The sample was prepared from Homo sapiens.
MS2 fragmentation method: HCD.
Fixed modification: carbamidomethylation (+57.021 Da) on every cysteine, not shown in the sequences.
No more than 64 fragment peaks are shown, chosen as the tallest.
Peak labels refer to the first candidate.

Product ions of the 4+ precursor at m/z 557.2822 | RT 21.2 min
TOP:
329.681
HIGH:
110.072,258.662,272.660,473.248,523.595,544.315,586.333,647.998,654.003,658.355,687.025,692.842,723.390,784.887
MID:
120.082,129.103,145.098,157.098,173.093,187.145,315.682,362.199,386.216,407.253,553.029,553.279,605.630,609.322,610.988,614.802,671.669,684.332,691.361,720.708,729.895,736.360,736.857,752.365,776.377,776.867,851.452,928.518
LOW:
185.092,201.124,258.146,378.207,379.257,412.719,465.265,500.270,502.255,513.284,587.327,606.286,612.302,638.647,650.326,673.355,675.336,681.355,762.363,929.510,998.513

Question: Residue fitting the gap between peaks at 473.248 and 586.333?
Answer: Peak-to-peak difference 113.085; matches leucine or isoleucine (L/I), residue mass 113.084.

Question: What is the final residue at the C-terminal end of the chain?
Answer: The residue is arginine (R).

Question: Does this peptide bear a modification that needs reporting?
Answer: No, nothing to report.

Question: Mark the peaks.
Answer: {"386.216": "y3 +PNR", "473.248": "y4 +S", "586.333": "y5 +L", "723.390": "y6 +H", "362.199": "y6++", "851.452": "y7 +Q", "998.513": "y8 +F", "692.842": "y12++", "736.360": "y13++ +S", "784.887": "y14++ +P", "523.595": "y14+++", "407.253": "b3 +RHL", "544.315": "b4 +H", "272.660": "b4++", "658.355": "b5 +N", "329.681": "b5++", "378.207": "b6++ +P", "614.802": "b11++", "752.365": "b13++ +FQ", "612.302": "y10-NH3++", "684.332": "y12-NH3++", "776.377": "y14-NH3++", "412.719": "b7-H2O++", "606.286": "b11-NH3++", "379.257": "a3", "553.029": "precursor-NH3++++", "157.098": "internal-PS-CO", "185.092": "internal-PS", "201.124": "internal-LS", "502.255": "internal-HLHN", "110.072": "imm. H", "120.082": "imm. F", "553.279": "precursor-NH3++++ isotope", "736.857": "y13++ isotope"}

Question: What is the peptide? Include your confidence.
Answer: RHLHNPSSGQNFQHLSPNR
Assignment confidence: 99%
Close rivals: n/a

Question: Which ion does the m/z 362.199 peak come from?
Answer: m/z: 362.199 | Ion: y6++ | Description: the last 6 residues (HLSPNR), charge 2+

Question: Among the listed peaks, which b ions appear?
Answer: b3, b4, b5, b6, b11 and b13.

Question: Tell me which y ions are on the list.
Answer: y3, y4, y5, y6, y7, y8, y12, y13 and y14.